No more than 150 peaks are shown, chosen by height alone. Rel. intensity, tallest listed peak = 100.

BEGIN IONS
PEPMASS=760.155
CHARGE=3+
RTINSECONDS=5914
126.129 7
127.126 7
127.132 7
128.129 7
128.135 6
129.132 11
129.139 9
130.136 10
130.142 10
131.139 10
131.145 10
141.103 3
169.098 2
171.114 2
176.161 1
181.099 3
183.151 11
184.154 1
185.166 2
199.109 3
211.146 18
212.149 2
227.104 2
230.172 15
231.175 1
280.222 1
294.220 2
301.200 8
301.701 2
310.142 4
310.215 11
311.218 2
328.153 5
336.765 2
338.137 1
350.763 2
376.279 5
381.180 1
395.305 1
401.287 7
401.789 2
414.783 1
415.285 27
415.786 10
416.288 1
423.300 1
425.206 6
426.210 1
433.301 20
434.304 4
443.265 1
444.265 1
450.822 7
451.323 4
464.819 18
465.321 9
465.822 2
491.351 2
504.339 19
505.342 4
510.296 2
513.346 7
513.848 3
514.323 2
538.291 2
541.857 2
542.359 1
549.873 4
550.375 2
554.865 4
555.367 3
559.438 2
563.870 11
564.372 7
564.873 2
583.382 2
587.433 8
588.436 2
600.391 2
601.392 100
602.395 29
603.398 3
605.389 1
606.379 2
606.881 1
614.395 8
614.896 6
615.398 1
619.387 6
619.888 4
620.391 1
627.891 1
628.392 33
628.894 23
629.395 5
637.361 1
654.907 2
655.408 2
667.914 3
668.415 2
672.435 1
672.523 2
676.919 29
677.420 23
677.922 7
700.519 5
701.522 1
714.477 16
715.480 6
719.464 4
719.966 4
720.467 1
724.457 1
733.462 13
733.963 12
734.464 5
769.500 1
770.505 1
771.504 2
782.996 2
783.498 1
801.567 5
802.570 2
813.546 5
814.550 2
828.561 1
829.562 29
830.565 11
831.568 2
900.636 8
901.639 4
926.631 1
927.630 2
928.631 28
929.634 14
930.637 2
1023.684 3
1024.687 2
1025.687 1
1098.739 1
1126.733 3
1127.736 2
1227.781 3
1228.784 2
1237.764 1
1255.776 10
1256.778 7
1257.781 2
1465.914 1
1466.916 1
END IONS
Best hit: (tmt)-K(tmt)LEVPTEPLVIPAGK(tmt)
Confidence: 0.99
Monoisotopic mass: 2277.4280 Da
Matched intensity: 90%
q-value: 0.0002
From protein: DUF881 domain-containing protein (Dhaf_0147, B8FZD2)
Position in protein: 208-222
Species: Desulfitobacterium hafniense
Precursor neutral mass: 2277.443 Da
Stretches of unproven order: none
Annotated peaks:
| m/z | ion |
|---|---|
| 126.129 | reporter |
| 127.126 | reporter |
| 127.132 | reporter |
| 128.129 | reporter |
| 128.135 | reporter |
| 129.132 | reporter |
| 129.139 | reporter |
| 130.136 | reporter |
| 130.142 | reporter |
| 131.139 | reporter |
| 131.145 | reporter |
| 141.103 | int. PA-CO |
| 169.098 | int. PA |
| 171.114 | int. PT-CO |
| 181.099 | int. PT-H2O |
| 183.151 | int. PL-CO |
| 184.154 | int. PL-CO M+1 |
| 199.109 | int. PT |
| 211.146 | int. PL |
| 212.149 | int. PL M+1 |
| 227.104 | int. EP |
| 230.172 | whole tag |
| 231.175 | whole tag M+1 |
| 294.220 | b1^2 |
| 301.200 | y4^2 |
| 301.701 | y4^2 M+1 |
| 310.142 | int. PTE-H2O |
| 310.215 | int. PLV |
| 311.218 | int. PLV M+1 |
| 328.153 | int. PTE |
| 350.763 | b2^2 |
| 376.279 | y1 |
| 415.285 | b3^2 |
| 415.786 | b3^2 M+1 |
| 416.288 | b3^2 M+2 |
| 423.300 | int. PLVI |
| 425.206 | int. PTEP |
| 426.210 | int. PTEP M+1 |
| 433.301 | y2 |
| 434.304 | y2 M+1 |
| 464.819 | b4^2 |
| 465.321 | b4^2 M+1 |
| 465.822 | b4^2 M+2 |
| 504.339 | y3 |
| 505.342 | y3 M+1 |
| 513.346 | b5^2 |
| 513.848 | b5^2 M+1 |
| 538.291 | int. PTEPL |
| 554.865 | b6-H2O^2 |
| 555.367 | b6-H2O^2 M+1 |
| 559.438 | a1 |
| 563.870 | b6^2 |
| 564.372 | b6^2 M+1 |
| 564.873 | b6^2 M+2 |
| 583.382 | y4-H2O |
| 587.433 | b1 |
| 588.436 | b1 M+1 |
| 601.392 | y4 |
| 602.395 | y4 M+1 |
| 603.398 | y4 M+2 |
| 619.387 | b7-H2O^2 |
| 619.888 | b7-H2O^2 M+1 |
| 620.391 | b7-H2O^2 M+2 |
| 628.392 | b7^2 |
| 628.894 | b7^2 M+1 |
| 629.395 | b7^2 M+2 |
| 637.361 | int. PTEPLV |
| 667.914 | b8-H2O^2 |
| 668.415 | b8-H2O^2 M+1 |
| 672.523 | a2 |
| 676.919 | b8^2 |
| 677.420 | b8^2 M+1 |
| 677.922 | b8^2 M+2 |
| 700.519 | b2 |
| 701.522 | b2 M+1 |
| 714.477 | y5 |
| 715.480 | y5 M+1 |
| 724.457 | b9-H2O^2 |
| 733.462 | b9^2 |
| 733.963 | b9^2 M+1 |
| 734.464 | b9^2 M+2 |
| 782.996 | b10^2 |
| 783.498 | b10^2 M+1 |
| 801.567 | a3 |
| 802.570 | a3 M+1 |
| 813.546 | y6 |
| 814.550 | y6 M+1 |
| 829.562 | b3 |
| 830.565 | b3 M+1 |
| 831.568 | b3 M+2 |
| 900.636 | a4 |
| 901.639 | a4 M+1 |
| 926.631 | y7 |
| 928.631 | b4 |
| 929.634 | b4 M+1 |
| 930.637 | b4 M+2 |
| 1023.684 | y8 |
| 1024.687 | y8 M+1 |
| 1025.687 | y8 M+2 |
| 1098.739 | a6 |
| 1126.733 | b6 |
| 1127.736 | b6 M+1 |
| 1227.781 | a7 |
| 1228.784 | a7 M+1 |
| 1237.764 | b7-H2O |
| 1255.776 | b7 |
| 1256.778 | b7 M+1 |
| 1257.781 | b7 M+2 |
| 1465.914 | b9 |
| 1466.916 | b9 M+1 |

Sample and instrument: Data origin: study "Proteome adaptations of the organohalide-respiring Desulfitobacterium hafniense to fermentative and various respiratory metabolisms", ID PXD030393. The sample comes from Desulfitobacterium hafniense DCB-2. Recorded for this sample: strain: DCB-2; material: cells; extract: OFF-Gel peptide fraction; fraction: 07. Protease: trypsin. Precursors were fragmented using HCD; instrument: Orbitrap Fusion Lumos.